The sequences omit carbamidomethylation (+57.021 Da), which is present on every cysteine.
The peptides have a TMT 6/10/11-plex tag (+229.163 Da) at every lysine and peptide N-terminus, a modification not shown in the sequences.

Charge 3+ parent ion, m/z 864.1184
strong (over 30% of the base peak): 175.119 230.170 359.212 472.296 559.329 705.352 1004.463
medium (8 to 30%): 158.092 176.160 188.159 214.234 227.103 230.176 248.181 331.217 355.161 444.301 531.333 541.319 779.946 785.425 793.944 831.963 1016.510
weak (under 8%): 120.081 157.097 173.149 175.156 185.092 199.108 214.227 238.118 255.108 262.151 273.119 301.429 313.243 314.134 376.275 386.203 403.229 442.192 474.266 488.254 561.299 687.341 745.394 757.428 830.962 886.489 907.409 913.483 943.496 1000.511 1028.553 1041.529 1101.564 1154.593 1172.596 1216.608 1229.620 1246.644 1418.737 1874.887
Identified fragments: y1 +R (175.12); y3 +LD (403.23); y4 +A (474.27); y5 +S (561.30); y7 +GS (705.35); y9 +SD (907.41); y10 +P (1004.46); y12 +GK (1418.74); y13^2 +A (745.39); y18^2 (1016.51); b1 +E (359.21); b2 +L (472.30); b3 +S (559.33); b5 +PE (785.43); b6 +Q (913.48); b7 +S (1000.51); b8 +T (1101.56); b9 +A (1172.60); b10 +G (1229.62); b11^2 +K (793.94); b14^2 +PSD (943.50); y1-NH3 (158.09); y2-NH3 (273.12); y3-NH3 (386.20); y7-H2O (687.34); b3-H2O (541.32); b9-H2O (1154.59); a1 (331.22); a2 (444.30); a3 (531.33); a5 (757.43); int SP-CO (157.10); int SP (185.09); int PE-CO (199.11); int PE (227.10); int SPE (314.13); int PEQ (355.16); int SPEQ (442.19); intact tag (230.17)
ID: ELSPEQSTAGKPSDGSSALDR, confident
Modified residues: only the fixed ones; Calculated mass: 2589.3288 Da; Matched intensity: 81%; Protein's organism: Mus musculus; Measured neutral mass: 2589.333 Da; Order not shown by the fragments: P4-E5, S13-D14, G15-S16, L19-D20

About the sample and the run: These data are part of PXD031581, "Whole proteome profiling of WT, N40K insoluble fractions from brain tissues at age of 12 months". organism=Mus musculus. Digested with trypsin. Instrument: Q Exactive HF, HCD.